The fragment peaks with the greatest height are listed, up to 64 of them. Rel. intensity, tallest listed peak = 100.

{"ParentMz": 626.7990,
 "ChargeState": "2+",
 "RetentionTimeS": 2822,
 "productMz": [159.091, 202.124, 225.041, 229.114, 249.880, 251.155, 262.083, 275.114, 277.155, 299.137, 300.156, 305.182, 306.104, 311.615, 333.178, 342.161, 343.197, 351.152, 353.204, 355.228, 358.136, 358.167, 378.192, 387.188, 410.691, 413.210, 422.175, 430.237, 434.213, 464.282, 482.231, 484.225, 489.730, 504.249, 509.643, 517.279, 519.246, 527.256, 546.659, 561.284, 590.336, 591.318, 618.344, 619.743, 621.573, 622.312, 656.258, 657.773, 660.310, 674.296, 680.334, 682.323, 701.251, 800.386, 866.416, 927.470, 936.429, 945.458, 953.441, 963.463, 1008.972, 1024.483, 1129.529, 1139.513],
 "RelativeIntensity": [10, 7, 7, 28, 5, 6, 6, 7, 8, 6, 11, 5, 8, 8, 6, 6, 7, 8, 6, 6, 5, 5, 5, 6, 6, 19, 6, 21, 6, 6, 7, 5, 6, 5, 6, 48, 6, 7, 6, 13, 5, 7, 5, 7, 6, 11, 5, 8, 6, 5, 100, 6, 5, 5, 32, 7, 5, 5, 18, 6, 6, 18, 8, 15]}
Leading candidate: LDASWYSPGTR, probability 99%
Formula: C56H81N15O18
Bonds covered: 7 of 10
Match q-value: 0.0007
Source protein: Thiosulfate sulfurtransferase (Tst, P24329)
Residues: 32-42
Species: Rattus norvegicus
Specificity: one end was not made by the enzyme
Peak annotations:
mz,ion
430.237,y4
517.279,y5
680.334,y6
866.416,y7
953.441,y8
1024.483,y9
1139.513,y10
229.114,b2
300.156,b3
387.188,b4
413.210,y4-NH3
936.429,y8-NH3
159.091,immonium W

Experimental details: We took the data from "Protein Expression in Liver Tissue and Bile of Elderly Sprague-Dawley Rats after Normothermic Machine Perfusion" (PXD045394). The sample comes from Rattus norvegicus. The digesting enzyme was trypsin. The mass spectrometer was impact II.